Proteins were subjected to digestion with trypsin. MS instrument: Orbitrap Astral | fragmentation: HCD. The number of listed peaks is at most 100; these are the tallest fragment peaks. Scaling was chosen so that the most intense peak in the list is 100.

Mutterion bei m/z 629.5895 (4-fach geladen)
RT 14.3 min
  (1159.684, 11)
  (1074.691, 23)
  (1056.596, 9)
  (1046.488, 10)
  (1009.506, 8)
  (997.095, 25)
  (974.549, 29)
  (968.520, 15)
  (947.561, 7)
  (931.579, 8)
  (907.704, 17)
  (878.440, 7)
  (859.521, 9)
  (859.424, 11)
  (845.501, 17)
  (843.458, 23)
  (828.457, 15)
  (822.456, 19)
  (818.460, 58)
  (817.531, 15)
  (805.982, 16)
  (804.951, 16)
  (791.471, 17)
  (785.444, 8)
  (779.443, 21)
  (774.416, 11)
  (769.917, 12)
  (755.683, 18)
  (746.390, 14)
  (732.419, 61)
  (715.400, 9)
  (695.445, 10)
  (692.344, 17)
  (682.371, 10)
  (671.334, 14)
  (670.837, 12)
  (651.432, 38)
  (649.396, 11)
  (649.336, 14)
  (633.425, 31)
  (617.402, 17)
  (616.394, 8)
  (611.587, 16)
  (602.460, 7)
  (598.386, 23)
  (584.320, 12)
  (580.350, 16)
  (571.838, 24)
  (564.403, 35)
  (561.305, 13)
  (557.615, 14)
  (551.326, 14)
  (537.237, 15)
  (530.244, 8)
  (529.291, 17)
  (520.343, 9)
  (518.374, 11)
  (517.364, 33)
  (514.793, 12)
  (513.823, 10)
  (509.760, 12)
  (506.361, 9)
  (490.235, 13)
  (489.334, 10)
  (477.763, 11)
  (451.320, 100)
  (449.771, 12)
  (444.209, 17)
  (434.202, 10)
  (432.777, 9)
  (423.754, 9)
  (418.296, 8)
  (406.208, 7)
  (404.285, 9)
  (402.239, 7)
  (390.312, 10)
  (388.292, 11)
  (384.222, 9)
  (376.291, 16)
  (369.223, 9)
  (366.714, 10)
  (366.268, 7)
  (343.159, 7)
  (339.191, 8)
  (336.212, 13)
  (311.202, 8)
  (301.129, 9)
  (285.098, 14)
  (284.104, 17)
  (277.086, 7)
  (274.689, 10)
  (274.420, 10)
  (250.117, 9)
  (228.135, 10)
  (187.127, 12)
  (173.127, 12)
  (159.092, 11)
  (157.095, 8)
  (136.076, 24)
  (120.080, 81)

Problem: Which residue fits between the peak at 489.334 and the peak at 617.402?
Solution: The observed gap, 128.068, agrees with the residue mass of glutamine (Q), 128.059.

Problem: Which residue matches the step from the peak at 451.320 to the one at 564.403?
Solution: The gap amounts to 113.083; the matching residue is leucine or isoleucine (L/I) at residue mass 113.084.

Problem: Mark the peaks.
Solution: y1 (451.320); immonium F (120.080); b4 (732.419); y3 (651.432); y2 (564.403); y3-H2O (633.425); b6 (974.549); immonium Y (136.076); b5 (845.501); b3 (617.402); internal-YGVN (434.202); b2 (489.334); b4-NH3 (715.400); b1 (418.296)

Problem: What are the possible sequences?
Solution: [+304.2071]-IAQDLEM[+15.9949]YGVNYFSIK[+304.2071]
ID confidence: high, 99%

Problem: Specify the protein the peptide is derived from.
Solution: Moesin (MSN, P26038), residues 194 to 209.

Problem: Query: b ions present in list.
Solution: b1, b2, b3, b4, b5 and b6.

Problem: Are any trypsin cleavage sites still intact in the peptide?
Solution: Missed cleavages: none.